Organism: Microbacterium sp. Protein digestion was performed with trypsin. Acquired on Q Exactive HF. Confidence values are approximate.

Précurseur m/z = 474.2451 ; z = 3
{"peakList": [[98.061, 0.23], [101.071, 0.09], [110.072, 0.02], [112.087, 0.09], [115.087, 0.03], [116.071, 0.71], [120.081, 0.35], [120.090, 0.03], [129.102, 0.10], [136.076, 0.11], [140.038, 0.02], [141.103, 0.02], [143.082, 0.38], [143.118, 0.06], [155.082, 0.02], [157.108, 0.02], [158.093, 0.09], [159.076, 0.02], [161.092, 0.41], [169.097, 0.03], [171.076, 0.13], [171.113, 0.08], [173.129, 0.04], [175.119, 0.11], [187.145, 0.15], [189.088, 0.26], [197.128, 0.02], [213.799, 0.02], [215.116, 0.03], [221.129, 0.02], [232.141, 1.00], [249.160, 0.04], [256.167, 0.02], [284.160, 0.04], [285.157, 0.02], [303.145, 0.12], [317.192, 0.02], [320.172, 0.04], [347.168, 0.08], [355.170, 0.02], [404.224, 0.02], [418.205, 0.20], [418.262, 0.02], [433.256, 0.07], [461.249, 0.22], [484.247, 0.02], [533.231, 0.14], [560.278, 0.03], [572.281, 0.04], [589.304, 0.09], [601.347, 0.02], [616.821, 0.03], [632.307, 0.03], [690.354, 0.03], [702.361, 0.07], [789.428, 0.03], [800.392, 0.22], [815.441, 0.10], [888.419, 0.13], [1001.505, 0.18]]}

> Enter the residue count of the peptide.
A total of 13 residues.

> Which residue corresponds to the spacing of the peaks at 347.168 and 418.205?
With a residue mass of 71.037, alanine (A) matches the gap of 71.037.

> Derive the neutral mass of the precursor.
Result 1419.713 Da; calc: (m/z − 1.00728) × 3.

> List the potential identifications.
STLYRPAVDADGR (0.99)

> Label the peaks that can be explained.
112.09: immonium R-NH3, 136.08: immonium Y, 141.10: PA-CO internal, 143.12: AV-CO internal, 157.11: y1-H2O, 158.09: y1-NH3, 161.09: a2, 169.10: PA internal, 171.08: b2-H2O, 171.11: AV internal, 175.12: y1, 189.09: b2, 215.12: y2-NH3, 232.14: y2, 284.16: b3-H2O, 320.17: YR internal, 347.17: y3, 418.21: y4, 433.26: LYR internal, 533.23: y5, 560.28: y10++, 616.82: y11++, 632.31: y6, 789.43: b7, 800.39: y8

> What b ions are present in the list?
b2 and b7.

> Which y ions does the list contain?
y1, y2, y3, y4, y5, y6, y8, y10 and y11.